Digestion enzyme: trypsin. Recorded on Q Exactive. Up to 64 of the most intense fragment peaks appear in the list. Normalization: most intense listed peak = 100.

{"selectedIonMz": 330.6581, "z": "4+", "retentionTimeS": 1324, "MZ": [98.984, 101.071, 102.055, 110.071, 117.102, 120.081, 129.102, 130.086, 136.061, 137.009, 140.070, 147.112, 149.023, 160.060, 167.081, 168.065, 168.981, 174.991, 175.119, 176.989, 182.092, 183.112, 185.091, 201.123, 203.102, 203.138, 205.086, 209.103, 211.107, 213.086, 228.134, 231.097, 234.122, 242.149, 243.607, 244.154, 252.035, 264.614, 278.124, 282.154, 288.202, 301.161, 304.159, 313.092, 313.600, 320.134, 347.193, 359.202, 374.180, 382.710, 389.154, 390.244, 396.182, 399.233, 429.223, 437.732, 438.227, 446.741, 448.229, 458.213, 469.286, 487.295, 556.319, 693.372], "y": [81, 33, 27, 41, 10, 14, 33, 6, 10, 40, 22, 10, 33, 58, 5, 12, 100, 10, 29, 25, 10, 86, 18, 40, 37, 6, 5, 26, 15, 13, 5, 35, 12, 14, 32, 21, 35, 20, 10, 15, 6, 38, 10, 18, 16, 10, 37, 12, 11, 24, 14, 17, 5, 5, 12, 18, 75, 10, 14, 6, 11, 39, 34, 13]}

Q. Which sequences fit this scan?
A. TEVQAHS[Phospho]PSRK
Confidence in the match: high, 99%

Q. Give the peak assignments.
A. y(1) at 147.112, y(3) at 390.244, y(4) at 487.295, y(4)²⁺ at 244.154, y(6)²⁺ at 396.182, b(2) at 231.097, y(1)-H2O at 129.102, y(1)-NH3 at 130.086, y(4)-H2O at 469.286, y(5)-H3PO4 at 556.319, y(6)-H3PO4 at 693.372, y(6)-H3PO4²⁺ at 347.193, y(7)-H3PO4²⁺ at 382.710, y(8)-H3PO4²⁺ at 446.741, b(2)-H2O at 213.086, a(2) at 203.102, imm Q at 101.071, imm E at 102.055, imm H at 110.071

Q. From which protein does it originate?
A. Microtubule-associated protein (MAP2, F6Y384, Macaca mulatta), residues 1474 to 1484; the same sequence is also encoded elsewhere (other genes: 1).

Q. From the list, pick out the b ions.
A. b2.